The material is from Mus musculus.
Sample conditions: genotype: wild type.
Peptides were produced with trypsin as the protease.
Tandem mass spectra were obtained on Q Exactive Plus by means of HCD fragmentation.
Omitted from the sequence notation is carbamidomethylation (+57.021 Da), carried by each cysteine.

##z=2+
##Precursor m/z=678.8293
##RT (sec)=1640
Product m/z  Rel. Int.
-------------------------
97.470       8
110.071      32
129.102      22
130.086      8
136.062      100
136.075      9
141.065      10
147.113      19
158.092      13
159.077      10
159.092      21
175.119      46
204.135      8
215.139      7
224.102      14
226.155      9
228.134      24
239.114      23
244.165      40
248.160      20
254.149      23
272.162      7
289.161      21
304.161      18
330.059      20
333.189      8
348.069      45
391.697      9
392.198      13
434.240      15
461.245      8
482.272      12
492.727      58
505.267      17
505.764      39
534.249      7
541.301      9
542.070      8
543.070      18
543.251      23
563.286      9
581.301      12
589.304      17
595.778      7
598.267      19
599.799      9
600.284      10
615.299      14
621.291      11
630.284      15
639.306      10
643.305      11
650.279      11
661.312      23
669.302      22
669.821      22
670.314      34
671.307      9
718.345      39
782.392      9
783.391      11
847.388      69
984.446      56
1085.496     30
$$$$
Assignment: ASLTHEQ(deam)QQSAR 95%
Modified residues: deamidation on Q7; Chemical formula: C54H89N19O22; Bonds covered: 10 of 11; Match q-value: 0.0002; Protein: MICOS complex subunit Mic25 (Chchd6, Q91VN4); Position in protein: 163-174; Organism: Mus musculus; Observed mass: 1355.644 Da; Residues the ladder does not order: S10-A11
Peaks accounted for:
- 110.071: immonium H
- 141.065: b2-H2O
- 158.092: y1-NH3
- 159.077: b2
- 175.119: y1
- 215.139: int. LT
- 239.114: int. TH
- 244.165: a3
- 254.149: b3-H2O
- 272.162: b3
- 333.189: y3
- 461.245: y4
- 492.727: y8^2
- 534.249: y9-H2O^2
- 543.251: y9^2
- 589.304: y5
- 599.799: y10^2
- 621.291: b6-H2O
- 639.306: b6
- 643.305: y11^2
- 669.821: precursor-H2O^2
- 670.314: precursor-NH3^2
- 718.345: y6
- 847.388: y7
- 984.446: y8
- 1085.496: y9